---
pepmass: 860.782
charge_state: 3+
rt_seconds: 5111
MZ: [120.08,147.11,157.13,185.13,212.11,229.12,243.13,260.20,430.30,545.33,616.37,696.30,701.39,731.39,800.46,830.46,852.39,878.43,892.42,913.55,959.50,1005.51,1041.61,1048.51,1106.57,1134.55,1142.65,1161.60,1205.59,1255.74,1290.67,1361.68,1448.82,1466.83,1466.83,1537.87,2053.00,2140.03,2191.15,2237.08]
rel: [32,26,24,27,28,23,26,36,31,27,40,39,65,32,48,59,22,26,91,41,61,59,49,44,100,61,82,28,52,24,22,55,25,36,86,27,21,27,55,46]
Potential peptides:
1. GVPPM[Oxidation]PAGEPVLEAIFEVDAN[Deamidated]GILK (prob. 0.45)
2. GVP[Oxidation]PMPAGEPVLEAIFEVDAN[Deamidated]GILK (prob. 0.15)
3. GVPP[Oxidation]MPAGEPVLEAIFEVDAN[Deamidated]GILK (prob. 0.15)
4. GVPPMP[Oxidation]AGEPVLEAIFEVDAN[Deamidated]GILK (prob. 0.15)
The site of the modification is ambiguous.
Peak assignments (first sequence):
* 1106.57 = y10
* 959.50 = y9
* 830.46 = y8
* 1361.68 = b14
* 1048.51 = b11
* 616.37 = y6
* 260.20 = y2
* 731.39 = y7
* 120.08 = immonium F
* 430.30 = y4
* 1161.60 = b12
* 545.33 = y5
* 147.11 = y1
* 852.39 = b9
* 1290.67 = precursor^2

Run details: Proteins were cut into peptides with trypsin.